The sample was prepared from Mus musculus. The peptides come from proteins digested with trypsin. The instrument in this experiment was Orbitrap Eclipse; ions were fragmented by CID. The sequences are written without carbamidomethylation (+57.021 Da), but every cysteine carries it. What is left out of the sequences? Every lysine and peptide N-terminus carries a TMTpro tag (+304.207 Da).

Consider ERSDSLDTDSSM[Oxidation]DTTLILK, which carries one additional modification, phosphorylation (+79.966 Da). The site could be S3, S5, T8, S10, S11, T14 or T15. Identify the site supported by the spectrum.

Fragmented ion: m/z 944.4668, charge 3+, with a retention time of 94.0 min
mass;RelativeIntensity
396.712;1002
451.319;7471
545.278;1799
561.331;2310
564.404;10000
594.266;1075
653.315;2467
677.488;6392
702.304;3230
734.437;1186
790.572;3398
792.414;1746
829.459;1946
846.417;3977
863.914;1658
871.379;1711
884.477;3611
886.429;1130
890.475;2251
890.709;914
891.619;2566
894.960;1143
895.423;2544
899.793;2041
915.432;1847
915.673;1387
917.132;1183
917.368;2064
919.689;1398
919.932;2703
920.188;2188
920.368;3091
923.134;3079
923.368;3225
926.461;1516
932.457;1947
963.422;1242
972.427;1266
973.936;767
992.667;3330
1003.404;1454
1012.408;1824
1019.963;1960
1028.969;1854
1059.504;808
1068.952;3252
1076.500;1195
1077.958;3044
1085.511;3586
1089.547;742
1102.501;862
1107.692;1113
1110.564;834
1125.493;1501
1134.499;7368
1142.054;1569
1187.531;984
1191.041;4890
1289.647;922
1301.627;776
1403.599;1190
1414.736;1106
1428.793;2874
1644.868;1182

The residue carrying it is S5: ERSDS[Phospho]LDTDSSM[Oxidation]DTTLILK. A modification at S5 accounts for b4++ at 396.712 and b4 at 792.414, whereas one at S3 does not. Fits S5, not T8: b7++ at 594.266, b7 at 1187.531 and y12 at 1644.868. Fits S5, not S10: b9++ at 702.304, b9 at 1403.599 and y10 at 1428.793.

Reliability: 98%
Peak labels:
- 564.40: y2
- 451.32: y1
- 1134.50: b17++
- 677.49: y3
- 1191.04: b18++
- 1085.51: b17-H3PO4++
- 790.57: y4
- 992.67: y6
- 1068.95: b16-H2O++
- 702.30: b9++
- 920.37: b13++
- 923.13: p-CH4SO+++
- 1077.96: b16++
- 1428.79: y10
- 891.62: y5
- 653.32: b9-H3PO4++
- 1028.97: b16-H3PO4++
- 1012.41: b15-H2O++
- 545.28: b7-H3PO4++
- 792.41: b4
- 871.38: b13-H3PO4++
- 1142.05: b18-H3PO4++
- 1125.49: b17-H2O++
- 972.43: b15-H3PO4++
- 1403.60: b9
- 1644.87: y12
- 1107.69: y7
- 594.27: b7++
- 396.71: b4++
- 1187.53: b7
- 1089.55: b7-H3PO4